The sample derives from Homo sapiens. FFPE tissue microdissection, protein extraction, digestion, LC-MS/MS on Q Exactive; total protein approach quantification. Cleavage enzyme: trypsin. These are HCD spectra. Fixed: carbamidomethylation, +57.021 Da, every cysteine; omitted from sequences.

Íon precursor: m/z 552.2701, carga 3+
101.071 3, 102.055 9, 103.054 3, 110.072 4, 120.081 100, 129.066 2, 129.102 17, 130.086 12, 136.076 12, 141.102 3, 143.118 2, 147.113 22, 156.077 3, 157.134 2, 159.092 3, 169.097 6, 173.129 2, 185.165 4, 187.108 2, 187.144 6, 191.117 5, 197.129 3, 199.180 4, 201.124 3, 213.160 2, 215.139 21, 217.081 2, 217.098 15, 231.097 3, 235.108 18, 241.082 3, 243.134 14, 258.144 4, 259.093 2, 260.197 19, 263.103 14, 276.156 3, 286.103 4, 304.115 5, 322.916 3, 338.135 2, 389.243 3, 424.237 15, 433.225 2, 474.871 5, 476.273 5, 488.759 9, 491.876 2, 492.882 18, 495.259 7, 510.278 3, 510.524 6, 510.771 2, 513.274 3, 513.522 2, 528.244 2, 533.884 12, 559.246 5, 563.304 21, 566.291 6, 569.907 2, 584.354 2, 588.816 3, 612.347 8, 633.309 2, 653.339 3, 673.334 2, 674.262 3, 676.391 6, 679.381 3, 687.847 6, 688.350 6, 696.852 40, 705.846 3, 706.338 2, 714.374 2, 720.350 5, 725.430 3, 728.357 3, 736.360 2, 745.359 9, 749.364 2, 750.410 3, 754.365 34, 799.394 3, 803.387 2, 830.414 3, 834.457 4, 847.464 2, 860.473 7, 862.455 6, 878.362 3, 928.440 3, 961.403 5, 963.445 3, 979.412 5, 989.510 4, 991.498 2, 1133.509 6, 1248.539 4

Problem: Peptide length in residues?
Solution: Number of residues: 15.

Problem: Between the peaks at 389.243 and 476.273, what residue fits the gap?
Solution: Observed difference: 87.030. Matching residue: serine (S). Residue mass: 87.032.

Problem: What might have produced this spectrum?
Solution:
1. FDSERADGTISSEIK 99%

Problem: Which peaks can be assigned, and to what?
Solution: 147.113 = y_1, 260.197 = y_2, 389.243 = y_3, 476.273 = y_4, 563.304 = y_5, 676.391 = y_6, 834.457 = y_8, 588.816 = y_11++, 653.339 = y_12++, 696.852 = y_13++, 754.365 = y_14++, 263.103 = b_2, 878.362 = b_8, 979.412 = b_9, 129.102 = y_1-H2O, 130.086 = y_1-NH3, 687.847 = y_13-H2O++, 745.359 = y_14-H2O++, 961.403 = b_9-H2O, 1248.539 = b_12-H2O, 235.108 = a_2, 173.129 = int IS-CO, 187.144 = int TI-CO, 197.129 = int TI-H2O, 201.124 = int IS, 215.139 = int TI, 217.081 = int SE, 243.134 = int EI, 286.103 = int SSE-H2O, 304.115 = int SSE, 102.055 = imm. E, 120.081 = imm. F, 688.350 = y_13-H2O++ isotope

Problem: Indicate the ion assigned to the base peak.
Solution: Ion imm. F is the peak at m/z 120.081: the immonium ion of phenylalanine.

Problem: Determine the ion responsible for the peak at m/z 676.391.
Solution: For m/z 676.391, the assignment is y_6: the last 6 residues (ISSEIK), charge 1+.

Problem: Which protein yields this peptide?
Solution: Selenocysteine insertion sequence-binding protein 2 (SECISBP2, Q96T21), residues 159 to 173.